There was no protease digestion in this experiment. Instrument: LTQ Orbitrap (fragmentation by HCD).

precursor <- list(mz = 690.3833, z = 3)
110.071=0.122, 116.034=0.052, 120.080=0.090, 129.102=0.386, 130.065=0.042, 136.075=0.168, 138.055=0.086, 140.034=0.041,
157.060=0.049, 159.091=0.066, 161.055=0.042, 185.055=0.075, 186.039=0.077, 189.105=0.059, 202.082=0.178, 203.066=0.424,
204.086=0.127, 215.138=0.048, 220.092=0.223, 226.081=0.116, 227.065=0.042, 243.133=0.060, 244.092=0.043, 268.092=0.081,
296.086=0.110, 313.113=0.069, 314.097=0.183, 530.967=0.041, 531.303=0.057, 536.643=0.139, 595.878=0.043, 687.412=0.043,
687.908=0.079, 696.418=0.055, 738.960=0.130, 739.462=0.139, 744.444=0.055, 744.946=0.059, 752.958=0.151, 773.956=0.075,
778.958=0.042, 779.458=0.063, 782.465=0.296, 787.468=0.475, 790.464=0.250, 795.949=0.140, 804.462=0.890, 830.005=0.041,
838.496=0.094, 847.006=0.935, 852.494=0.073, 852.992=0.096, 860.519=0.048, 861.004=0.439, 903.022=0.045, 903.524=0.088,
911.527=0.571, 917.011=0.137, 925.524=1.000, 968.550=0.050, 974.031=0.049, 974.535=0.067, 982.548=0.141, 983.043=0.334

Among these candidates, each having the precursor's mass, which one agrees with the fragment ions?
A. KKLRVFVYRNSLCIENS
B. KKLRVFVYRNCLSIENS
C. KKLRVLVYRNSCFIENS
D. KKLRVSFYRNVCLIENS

Answer: A
Matched ions (b and y): 9 for A, 7 for B, 6 for C and 7 for D.

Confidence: 99%
Fragment annotation: [(220.092, "y2"), (129.102, "b2++"), (595.878, "b9++"), (696.418, "b11++"), (752.958, "b12++"), (804.462, "b13++"), (861.004, "b14++"), (925.524, "b15++"), (982.548, "b16++"), (202.082, "y2-H2O"), (203.066, "y2-NH3"), (687.412, "b11-H2O++"), (687.908, "b11-NH3++"), (744.444, "b12-NH3++"), (795.949, "b13-NH3++"), (852.494, "b14-NH3++"), (917.011, "b15-NH3++"), (974.031, "b16-NH3++"), (215.138, "internal IE-CO"), (226.081, "internal EN-H2O"), (243.133, "internal IE"), (244.092, "internal EN"), (120.080, "imm. F"), (136.075, "imm. Y"), (744.946, "b12-NH3++ M+1"), (852.992, "b14-NH3++ M+1"), (974.535, "b16-NH3++ M+1")]